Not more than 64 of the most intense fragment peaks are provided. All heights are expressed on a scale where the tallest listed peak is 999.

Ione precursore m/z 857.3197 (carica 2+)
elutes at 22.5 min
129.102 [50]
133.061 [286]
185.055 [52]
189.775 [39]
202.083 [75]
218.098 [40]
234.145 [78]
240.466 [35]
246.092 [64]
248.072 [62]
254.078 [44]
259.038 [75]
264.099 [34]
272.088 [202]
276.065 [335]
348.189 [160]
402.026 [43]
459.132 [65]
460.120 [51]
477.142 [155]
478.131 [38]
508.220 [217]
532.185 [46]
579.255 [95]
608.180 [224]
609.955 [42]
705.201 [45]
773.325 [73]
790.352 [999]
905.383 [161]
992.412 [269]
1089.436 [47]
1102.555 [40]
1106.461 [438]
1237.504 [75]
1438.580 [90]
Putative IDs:
* DC[Carbamidomethyl]SNMNSDPNAC[Carbamidomethyl]NSK (prob. 99%)
Matched intensity: 80%
Identified fragments: y2 (234.145), y3 (348.189), y4 (508.220), y5 (579.255), y7 (790.352), y8 (905.383), y9 (992.412), y10 (1106.461), y11 (1237.504), y13 (1438.580), b2 (276.065), b4 (477.142), b5 (608.180), y1-H2O (129.102), y7-NH3 (773.325), y10-NH3 (1089.436), b4-H2O (459.132), b4-NH3 (460.120), b6-NH3 (705.201), a2 (248.072), int SN (202.083), int NM-CO (218.098), int NM (246.092)

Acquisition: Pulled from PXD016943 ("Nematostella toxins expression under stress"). The sample derives from Nematostella vectensis. Enzyme: trypsin. Recorded with HCD fragmentation (instrument: Q Exactive).